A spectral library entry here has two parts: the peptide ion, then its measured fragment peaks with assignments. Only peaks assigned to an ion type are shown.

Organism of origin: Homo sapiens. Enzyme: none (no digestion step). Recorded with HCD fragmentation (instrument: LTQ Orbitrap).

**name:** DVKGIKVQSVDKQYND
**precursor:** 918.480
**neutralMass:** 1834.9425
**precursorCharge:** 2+
#Product m/z	rel_int	assignment
136.075	25	imm Y
187.107	44	a2
244.128	21	int(DK)
248.086	29	y2
278.112	29	int(YN)
292.128	15	int(QY)
299.206	27	int(KGI)
343.196	16	b3
382.206	28	b4-H2O
398.273	19	int(VKGI)
400.217	87	b4
411.148	21	y3
485.306	41	a5
513.301	65	b5
521.197	23	y4-H2O
539.208	15	y4
641.399	30	b6
649.375	22	b12²⁺
667.302	52	y5
704.394	40	b13-H2O²⁺
713.404	70	b13²⁺
722.454	34	b7-H2O
740.465	43	b7
747.382	14	y13²⁺
782.327	49	y6
794.934	58	b14²⁺
802.916	17	y14-NH3²⁺
811.431	35	y14²⁺
840.524	16	a8
843.446	18	b15-NH3²⁺
851.954	56	b15²⁺
860.959	43	y15²⁺
868.522	29	b8
881.399	14	y7
909.467	33	precursor-H2O²⁺
909.962	100	precursor-NH3²⁺
955.553	39	b9
968.427	37	y8
1054.623	51	b10
1079.459	30	y9-NH3
1096.482	15	y9
1169.646	63	b11
1195.552	40	y10
1297.740	54	b12
1306.627	25	y11-NH3
1323.647	65	y11
1407.791	14	b13-H2O
1425.805	22	b13
1493.753	45	y13
//
Chance of being right: 99%

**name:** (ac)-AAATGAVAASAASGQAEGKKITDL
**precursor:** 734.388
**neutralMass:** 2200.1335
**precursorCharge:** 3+
#Product m/z	rel_int	assignment
159.075	10	int(TG)
171.112	9	int(AV)
173.091	22	int(AT)
185.091	100	b2
189.086	35	int(TD-CO)
212.102	14	int(ATG-H2O)
217.080	9	int(TD)
226.117	15	int(AAT-H2O)
228.134	20	a3
230.112	22	int(ATG)
244.128	12	int(AAT)
256.128	79	b3
301.150	16	int(AATG)
329.180	10	a4
339.165	17	b4-H2O
357.175	30	b4
396.185	56	b5-H2O
414.197	15	b5
467.223	16	b6-H2O
485.233	32	b6
584.302	13	b7
589.354	12	y5
694.866	9	y14²⁺
708.357	9	b9-H2O
738.384	22	y15²⁺
773.900	37	y16²⁺
774.472	18	y7
809.422	61	y17²⁺
858.954	30	y18²⁺
859.460	36	y18²⁺ M+1
894.476	15	y19²⁺
903.505	11	y8
922.986	40	y20²⁺
973.510	36	y21²⁺
1159.628	19	y11
1246.652	30	y12
1317.699	17	y13
1388.737	11	y14
1475.768	19	y15
//
Chance of being right: 99%

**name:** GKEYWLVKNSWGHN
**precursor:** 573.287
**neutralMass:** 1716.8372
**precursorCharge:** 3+
#Product m/z	rel_int	assignment
110.071	98	imm H
133.060	19	y1
136.075	68	imm Y
159.091	60	imm W
169.097	35	b2-NH3
186.123	100	b2
270.119	36	y2
297.154	31	b3-H2O
315.164	25	b3
327.141	37	y3
461.178	20	int(EYW-H2O)
479.190	41	int(EYW)
513.219	23	y4
600.251	41	y5
620.813	38	y10²⁺
664.302	28	b5
702.341	31	y11²⁺
714.292	90	y6
757.859	19	y12-H2O²⁺
758.359	30	y12-NH3²⁺
766.868	43	y12²⁺
777.391	32	b6
825.365	26	y7-NH3
842.388	75	y7
876.460	29	b7
941.454	57	y8
1054.542	23	y9
//
Chance of being right: 99%

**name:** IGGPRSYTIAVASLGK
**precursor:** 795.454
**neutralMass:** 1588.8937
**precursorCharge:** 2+
#Product m/z	rel_int	assignment
129.102	57	y1-H2O
130.086	11	y1-NH3
136.075	22	imm Y
143.117	6	a2
147.112	31	y1
171.112	7	b2
173.128	14	int(SL-CO)
183.112	15	int(SL-H2O)
186.123	20	y2-H2O
187.107	8	y2-NH3
201.122	13	int(SL)
204.133	94	y2
240.133	14	int(VAS-H2O)
258.143	7	int(VAS)
317.217	36	y3
329.181	6	int(AVAS)
404.248	46	y4
473.260	14	b9²⁺
475.285	31	y5
499.772	6	b10-H2O²⁺
508.777	53	b10²⁺
558.312	29	b11²⁺
574.353	9	y6
593.828	14	b12²⁺
637.346	6	b13²⁺
645.392	10	y7
731.377	8	b7
786.447	23	precursor-H2O²⁺
814.418	7	b8-H2O
815.407	6	b8-NH3
832.429	22	b8
917.514	7	a9
945.513	29	b9
988.552	8	a10
1016.547	100	b10
1087.623	26	a11
1115.615	49	b11
1158.658	24	a12
1186.651	47	b12
1245.690	19	a13
1255.673	35	b13-H2O
1273.683	49	b13
1358.772	50	a14
1386.765	43	b14
1443.791	24	b15
//
Chance of being right: 99%

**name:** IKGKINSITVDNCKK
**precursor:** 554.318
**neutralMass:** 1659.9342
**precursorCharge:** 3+
#Product m/z	rel_int	assignment
129.102	100	y1-H2O
147.112	7	y1
242.185	8	b2
492.257	9	y4
516.621	5	y14³⁺
548.312	5	precursor-H2O³⁺
607.284	20	y5
701.375	5	y13-H2O²⁺
701.873	8	y13-NH3²⁺
706.352	21	y6
710.382	37	y13²⁺
723.449	5	b7-H2O
741.462	9	b7
765.425	4	y14-H2O²⁺
765.920	6	y14-NH3²⁺
774.429	30	y14²⁺
807.399	54	y7
920.483	6	y8
1007.516	6	y9
1121.556	9	y10
//
Chance of being right: 99%

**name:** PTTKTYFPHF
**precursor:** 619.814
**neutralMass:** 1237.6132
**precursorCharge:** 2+
#Product m/z	rel_int	assignment
110.071	21	imm H
120.080	32	imm F
136.075	23	imm Y
171.112	45	a2
181.096	21	b2-H2O
199.107	25	b2
207.123	11	int(PH-CO)
212.138	8	int(TK-H2O)
230.149	19	int(TK)
235.118	45	int(PH)
265.117	7	int(TY)
282.143	21	b3-H2O
303.144	51	y2
382.184	13	y3-H2O
400.196	100	y3
428.248	9	b4
470.235	7	y7²⁺
547.264	13	y4
710.325	11	y5
811.371	31	y6
839.425	20	b7
939.464	16	y7
1040.513	23	y8
1141.562	14	y9
//
Chance of being right: 99%